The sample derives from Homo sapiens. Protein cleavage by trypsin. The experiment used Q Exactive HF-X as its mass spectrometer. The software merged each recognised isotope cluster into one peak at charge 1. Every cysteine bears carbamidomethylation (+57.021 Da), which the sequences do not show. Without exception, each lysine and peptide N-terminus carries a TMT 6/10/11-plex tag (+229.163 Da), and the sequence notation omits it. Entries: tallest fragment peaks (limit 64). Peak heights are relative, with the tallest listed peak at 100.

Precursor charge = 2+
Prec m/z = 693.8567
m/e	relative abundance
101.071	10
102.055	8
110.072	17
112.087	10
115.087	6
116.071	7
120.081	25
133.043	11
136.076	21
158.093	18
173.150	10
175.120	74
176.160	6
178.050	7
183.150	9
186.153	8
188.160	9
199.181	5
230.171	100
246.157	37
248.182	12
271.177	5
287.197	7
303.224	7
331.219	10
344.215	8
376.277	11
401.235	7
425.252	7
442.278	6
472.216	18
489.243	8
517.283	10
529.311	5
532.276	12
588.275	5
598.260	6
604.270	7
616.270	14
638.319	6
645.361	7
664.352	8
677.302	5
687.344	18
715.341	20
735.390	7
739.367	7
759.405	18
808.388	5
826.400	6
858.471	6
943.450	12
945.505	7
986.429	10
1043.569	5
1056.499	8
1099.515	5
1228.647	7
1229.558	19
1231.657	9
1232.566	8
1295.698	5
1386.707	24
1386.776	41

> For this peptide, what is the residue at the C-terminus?
Arginine, symbol R.

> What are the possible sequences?
* TFCTSCLIR: 0.99

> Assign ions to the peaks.
imm R-NH3 112.087
imm F 120.081
imm C(cam) 133.043
y1-NH3 158.093
y1 175.120
cleaved tag 230.171
y2-NH3 271.177
a1 303.224
b1 331.219
b3 638.319
b4 739.367
b5-H2O 808.388
b5 826.400
b6 986.429
y8 1056.499
b7 1099.515
prec 1386.707